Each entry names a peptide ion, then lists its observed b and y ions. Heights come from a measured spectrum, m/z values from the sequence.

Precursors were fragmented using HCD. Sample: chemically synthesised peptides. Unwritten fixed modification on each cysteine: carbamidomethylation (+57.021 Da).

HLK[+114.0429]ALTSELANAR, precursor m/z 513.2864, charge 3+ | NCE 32
Mz=175.119 intensity=310 assignment=y1
Mz=246.156 intensity=60 assignment=y2
Mz=251.150 intensity=200 assignment=b2
Mz=339.208 intensity=50 assignment=b5++
Mz=360.199 intensity=280 assignment=y3
Mz=389.732 intensity=90 assignment=b6++
Mz=431.236 intensity=999 assignment=y4
Mz=433.248 intensity=40 assignment=b7++
Mz=493.288 intensity=80 assignment=b3
Mz=497.769 intensity=50 assignment=b8++
Mz=544.320 intensity=879 assignment=y5
Mz=554.311 intensity=30 assignment=b9++
Mz=564.325 intensity=190 assignment=b4
Mz=673.363 intensity=460 assignment=y6
Mz=677.409 intensity=250 assignment=b5
Mz=760.395 intensity=659 assignment=y7
Mz=778.457 intensity=60 assignment=b6
Mz=861.442 intensity=300 assignment=y8
Mz=994.532 intensity=110 assignment=b8

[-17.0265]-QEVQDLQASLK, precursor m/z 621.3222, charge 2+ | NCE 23
Mz=147.113 intensity=280 assignment=y1
Mz=241.082 intensity=150 assignment=b2
Mz=260.197 intensity=150 assignment=y2
Mz=340.150 intensity=400 assignment=b3
Mz=347.229 intensity=300 assignment=y3
Mz=418.266 intensity=420 assignment=y4
Mz=451.751 intensity=450 assignment=y8++
Mz=468.209 intensity=170 assignment=b4
Mz=501.285 intensity=320 assignment=y9++
Mz=546.325 intensity=539 assignment=y5
Mz=583.236 intensity=420 assignment=b5
Mz=659.409 intensity=430 assignment=y6
Mz=696.320 intensity=280 assignment=b6
Mz=774.436 intensity=999 assignment=y7
Mz=895.416 intensity=150 assignment=b8
Mz=902.494 intensity=370 assignment=y8

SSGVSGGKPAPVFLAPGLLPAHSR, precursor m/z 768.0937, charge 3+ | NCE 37
Mz=175.071 intensity=30 assignment=b2
Mz=175.119 intensity=40 assignment=y1
Mz=232.093 intensity=90 assignment=b3
Mz=262.151 intensity=30 assignment=y2
Mz=284.154 intensity=50 assignment=y5++
Mz=331.161 intensity=70 assignment=b4
Mz=399.210 intensity=40 assignment=y3
Mz=418.193 intensity=30 assignment=b5
Mz=463.241 intensity=40 assignment=b11++
Mz=470.247 intensity=30 assignment=y4
Mz=474.275 intensity=100 assignment=y9++
Mz=512.775 intensity=30 assignment=b12++
Mz=567.300 intensity=609 assignment=y5
Mz=586.309 intensity=30 assignment=b13++
Mz=660.331 intensity=40 assignment=b8
Mz=680.384 intensity=140 assignment=y6
Mz=757.384 intensity=10 assignment=b9
Mz=793.468 intensity=60 assignment=y7
Mz=828.421 intensity=70 assignment=b10
Mz=850.489 intensity=170 assignment=y8
Mz=947.542 intensity=999 assignment=y9
Mz=1018.579 intensity=150 assignment=y10
Mz=1024.542 intensity=150 assignment=b12
Mz=1131.663 intensity=40 assignment=y11
Mz=1171.611 intensity=110 assignment=b13
Mz=1278.732 intensity=20 assignment=y12
Mz=1284.695 intensity=10 assignment=b14
Mz=1355.732 intensity=20 assignment=b15
Mz=1474.853 intensity=10 assignment=y14
Mz=1642.943 intensity=10 assignment=y16

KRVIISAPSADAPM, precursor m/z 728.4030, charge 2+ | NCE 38
Mz=150.058 intensity=20 assignment=y1
Mz=247.111 intensity=999 assignment=y2
Mz=285.203 intensity=10 assignment=b2
Mz=318.148 intensity=50 assignment=y3
Mz=433.285 intensity=20 assignment=b8++
Mz=476.801 intensity=20 assignment=b9++
Mz=497.356 intensity=30 assignment=b4
Mz=569.833 intensity=50 assignment=b11++
Mz=610.440 intensity=50 assignment=b5
Mz=697.472 intensity=40 assignment=b6
Mz=768.509 intensity=170 assignment=b7
Mz=865.562 intensity=10 assignment=b8
Mz=952.594 intensity=10 assignment=b9
Mz=1023.631 intensity=20 assignment=b10
Mz=1138.658 intensity=599 assignment=b11
Mz=1209.695 intensity=150 assignment=b12

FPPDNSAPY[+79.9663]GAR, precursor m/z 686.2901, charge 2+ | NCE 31
Mz=175.119 intensity=30 assignment=y1
Mz=245.128 intensity=130 assignment=b2
Mz=457.208 intensity=10 assignment=b4
Mz=564.229 intensity=120 assignment=y10++
Mz=612.756 intensity=999 assignment=y11++
Mz=643.260 intensity=180 assignment=y5
Mz=714.297 intensity=80 assignment=y6
Mz=801.329 intensity=60 assignment=y7
Mz=915.372 intensity=100 assignment=y8
Mz=1030.399 intensity=60 assignment=y9
Mz=1127.452 intensity=629 assignment=y10

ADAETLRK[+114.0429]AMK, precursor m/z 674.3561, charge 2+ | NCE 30
Mz=147.113 intensity=230 assignment=y1
Mz=187.071 intensity=130 assignment=b2
Mz=258.108 intensity=120 assignment=b3
Mz=278.153 intensity=210 assignment=y2
Mz=349.190 intensity=50 assignment=y3
Mz=387.151 intensity=50 assignment=b4
Mz=481.284 intensity=120 assignment=y7++
Mz=488.199 intensity=20 assignment=b5
Mz=500.265 intensity=30 assignment=b8++
Mz=535.783 intensity=100 assignment=b9++
Mz=545.805 intensity=90 assignment=y8++
Mz=581.324 intensity=999 assignment=y9++
Mz=591.328 intensity=50 assignment=y4
Mz=601.303 intensity=70 assignment=b10++
Mz=638.838 intensity=150 assignment=y10++
Mz=747.429 intensity=80 assignment=y5
Mz=757.384 intensity=60 assignment=b7
Mz=860.513 intensity=70 assignment=y6
Mz=961.561 intensity=160 assignment=y7
Mz=999.522 intensity=70 assignment=b8
Mz=1070.559 intensity=220 assignment=b9
Mz=1090.604 intensity=100 assignment=y8
Mz=1161.641 intensity=50 assignment=y9
Mz=1201.599 intensity=240 assignment=b10

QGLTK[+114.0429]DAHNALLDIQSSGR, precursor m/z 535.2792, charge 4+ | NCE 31
Mz=175.119 intensity=50 assignment=y1
Mz=186.087 intensity=40 assignment=b2
Mz=203.606 intensity=30 assignment=y4++
Mz=232.140 intensity=60 assignment=y2
Mz=267.635 intensity=40 assignment=y5++
Mz=299.171 intensity=80 assignment=b3
Mz=319.172 intensity=190 assignment=y3
Mz=324.177 intensity=30 assignment=y6++
Mz=400.219 intensity=20 assignment=b4
Mz=406.204 intensity=999 assignment=y4
Mz=483.244 intensity=40 assignment=b8++
Mz=497.923 intensity=30 assignment=b13+++
Mz=534.263 intensity=599 assignment=y5
Mz=540.265 intensity=20 assignment=b9++
Mz=575.784 intensity=110 assignment=b10++
Mz=607.315 intensity=20 assignment=b16+++
Mz=632.326 intensity=190 assignment=b11++
Mz=642.357 intensity=20 assignment=b5
Mz=647.347 intensity=70 assignment=y6
Mz=688.868 intensity=50 assignment=b12++
Mz=746.381 intensity=579 assignment=b13++
Mz=762.374 intensity=80 assignment=y7
Mz=965.480 intensity=20 assignment=b8
Mz=1150.560 intensity=10 assignment=b10

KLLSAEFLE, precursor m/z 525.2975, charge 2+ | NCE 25
Mz=148.060 intensity=639 assignment=y1
Mz=242.186 intensity=10 assignment=b2
Mz=261.145 intensity=240 assignment=y2
Mz=355.270 intensity=70 assignment=b3
Mz=395.229 intensity=50 assignment=b7++
Mz=408.213 intensity=40 assignment=y3
Mz=442.302 intensity=20 assignment=b4
Mz=451.771 intensity=30 assignment=b8++
Mz=513.340 intensity=50 assignment=b5
Mz=537.255 intensity=20 assignment=y4
Mz=642.382 intensity=260 assignment=b6
Mz=695.325 intensity=20 assignment=y6
Mz=789.451 intensity=999 assignment=b7
Mz=808.409 intensity=20 assignment=y7
Mz=902.535 intensity=669 assignment=b8

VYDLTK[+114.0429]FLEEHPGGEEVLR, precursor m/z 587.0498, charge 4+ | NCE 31
Mz=175.119 intensity=80 assignment=y1
Mz=263.139 intensity=170 assignment=b2
Mz=288.203 intensity=20 assignment=y2
Mz=378.166 intensity=180 assignment=b3
Mz=387.271 intensity=40 assignment=y3
Mz=428.730 intensity=440 assignment=y8++
Mz=455.565 intensity=20 assignment=y12+++
Mz=491.250 intensity=60 assignment=b4
Mz=497.259 intensity=150 assignment=y9++
Mz=516.314 intensity=50 assignment=y4
Mz=561.781 intensity=170 assignment=y10++
Mz=585.300 intensity=160 assignment=y14+++
Mz=592.298 intensity=40 assignment=b5
Mz=618.983 intensity=280 assignment=y15+++
Mz=626.302 intensity=470 assignment=y11++
Mz=656.678 intensity=180 assignment=y16+++
Mz=682.844 intensity=679 assignment=y12++
Mz=695.020 intensity=180 assignment=y17+++
Mz=702.378 intensity=70 assignment=y6
Mz=749.374 intensity=310 assignment=y18+++
Mz=756.378 intensity=999 assignment=y13++
Mz=759.400 intensity=150 assignment=y7
Mz=834.436 intensity=50 assignment=b6
Mz=856.452 intensity=779 assignment=y8
Mz=877.447 intensity=300 assignment=y14++
Mz=927.971 intensity=250 assignment=y15++
Mz=981.504 intensity=40 assignment=b7
Mz=984.513 intensity=50 assignment=y16++
Mz=993.511 intensity=60 assignment=y9
Mz=1042.026 intensity=20 assignment=y17++
Mz=1122.554 intensity=30 assignment=y10
Mz=1123.558 intensity=20 assignment=y18++
Mz=1251.596 intensity=20 assignment=y11

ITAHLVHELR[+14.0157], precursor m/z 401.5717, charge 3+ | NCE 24
Mz=189.135 intensity=110 assignment=y1
Mz=215.139 intensity=100 assignment=b2
Mz=284.664 intensity=60 assignment=y4++
Mz=302.219 intensity=120 assignment=y2
Mz=390.740 intensity=20 assignment=y6++
Mz=423.235 intensity=60 assignment=b4
Mz=431.261 intensity=60 assignment=y3
Mz=459.269 intensity=350 assignment=y7++
Mz=494.788 intensity=519 assignment=y8++
Mz=536.319 intensity=90 assignment=b5
Mz=545.312 intensity=999 assignment=y9++
Mz=568.320 intensity=160 assignment=y4
Mz=667.389 intensity=190 assignment=y5
Mz=780.473 intensity=200 assignment=y6

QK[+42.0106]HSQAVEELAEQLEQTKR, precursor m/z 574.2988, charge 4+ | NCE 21
Mz=326.164 intensity=80 assignment=b5++
Mz=361.683 intensity=210 assignment=b6++
Mz=411.217 intensity=120 assignment=b7++
Mz=436.230 intensity=10 assignment=b3
Mz=451.756 intensity=50 assignment=y7++
Mz=475.738 intensity=80 assignment=b8++
Mz=491.923 intensity=10 assignment=y12+++
Mz=516.278 intensity=110 assignment=y8++
Mz=524.946 intensity=60 assignment=y13+++
Mz=532.320 intensity=10 assignment=y4
Mz=540.259 intensity=140 assignment=b9++
Mz=551.796 intensity=270 assignment=y9++
Mz=588.292 intensity=40 assignment=b15+++
Mz=596.801 intensity=40 assignment=b10++
Mz=608.338 intensity=200 assignment=y10++
Mz=632.320 intensity=40 assignment=b11++
Mz=661.363 intensity=40 assignment=y5
Mz=666.008 intensity=10 assignment=y17+++
Mz=672.859 intensity=330 assignment=y11++
Mz=696.841 intensity=20 assignment=b12++
Mz=722.358 intensity=130 assignment=b6
Mz=737.381 intensity=999 assignment=y12++
Mz=760.871 intensity=30 assignment=b13++
Mz=774.447 intensity=30 assignment=y6
Mz=786.915 intensity=210 assignment=y13++
Mz=821.426 intensity=50 assignment=b7
Mz=822.434 intensity=150 assignment=y14++
Mz=902.505 intensity=10 assignment=y7

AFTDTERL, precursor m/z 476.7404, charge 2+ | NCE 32
Mz=132.102 intensity=30 assignment=y1
Mz=219.113 intensity=180 assignment=b2
Mz=288.203 intensity=60 assignment=y2
Mz=320.160 intensity=20 assignment=b3
Mz=411.193 intensity=20 assignment=b7++
Mz=417.246 intensity=70 assignment=y3
Mz=518.293 intensity=370 assignment=y4
Mz=633.320 intensity=330 assignment=y5
Mz=734.368 intensity=999 assignment=y6
Mz=881.436 intensity=40 assignment=y7

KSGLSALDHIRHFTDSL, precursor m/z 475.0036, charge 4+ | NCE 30
Mz=110.071 intensity=50 assignment=H immonium
Mz=132.102 intensity=500 assignment=y1
Mz=216.134 intensity=40 assignment=b2
Mz=219.134 intensity=130 assignment=y2
Mz=273.156 intensity=30 assignment=b3
Mz=386.240 intensity=80 assignment=b4
Mz=438.222 intensity=40 assignment=y7++
Mz=439.246 intensity=30 assignment=b12+++
Mz=455.243 intensity=110 assignment=b9++
Mz=473.272 intensity=60 assignment=b5
Mz=488.269 intensity=50 assignment=b13+++
Mz=521.951 intensity=120 assignment=b14+++
Mz=544.309 intensity=100 assignment=b6
Mz=560.294 intensity=999 assignment=b15+++
Mz=561.293 intensity=140 assignment=y15+++
Mz=563.294 intensity=40 assignment=y9++
Mz=589.304 intensity=719 assignment=b16+++
Mz=590.304 intensity=140 assignment=y16+++
Mz=620.807 intensity=50 assignment=y10++
Mz=658.365 intensity=100 assignment=b12++
Mz=677.349 intensity=80 assignment=y11++
Mz=712.868 intensity=40 assignment=y12++
Mz=731.899 intensity=30 assignment=b13++
Mz=756.384 intensity=30 assignment=y13++
Mz=772.420 intensity=80 assignment=b8
Mz=782.423 intensity=10 assignment=b14++
Mz=839.937 intensity=70 assignment=b15++
Mz=841.436 intensity=20 assignment=y15++
Mz=909.479 intensity=10 assignment=b9

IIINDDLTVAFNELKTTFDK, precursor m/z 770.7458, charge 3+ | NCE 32
Mz=147.113 intensity=90 assignment=y1
Mz=227.175 intensity=999 assignment=b2
Mz=262.140 intensity=120 assignment=y2
Mz=340.259 intensity=50 assignment=b3
Mz=409.208 intensity=110 assignment=y3
Mz=510.256 intensity=80 assignment=y4
Mz=548.288 intensity=20 assignment=y9++
Mz=611.304 intensity=220 assignment=y5
Mz=621.822 intensity=40 assignment=y10++
Mz=657.340 intensity=130 assignment=y11++
Mz=684.356 intensity=20 assignment=b6
Mz=706.875 intensity=90 assignment=y12++
Mz=739.398 intensity=160 assignment=y6
Mz=757.398 intensity=210 assignment=y13++
Mz=797.440 intensity=20 assignment=b7
Mz=813.940 intensity=150 assignment=y14++
Mz=852.483 intensity=110 assignment=y7
Mz=871.454 intensity=180 assignment=y15++
Mz=928.967 intensity=200 assignment=y16++
Mz=981.525 intensity=100 assignment=y8
Mz=985.989 intensity=380 assignment=y17++
Mz=1042.531 intensity=579 assignment=y18++
Mz=1095.568 intensity=180 assignment=y9
Mz=1099.073 intensity=40 assignment=y19++
Mz=1242.636 intensity=260 assignment=y10
Mz=1313.674 intensity=460 assignment=y11
Mz=1412.742 intensity=160 assignment=y12
Mz=1513.790 intensity=90 assignment=y13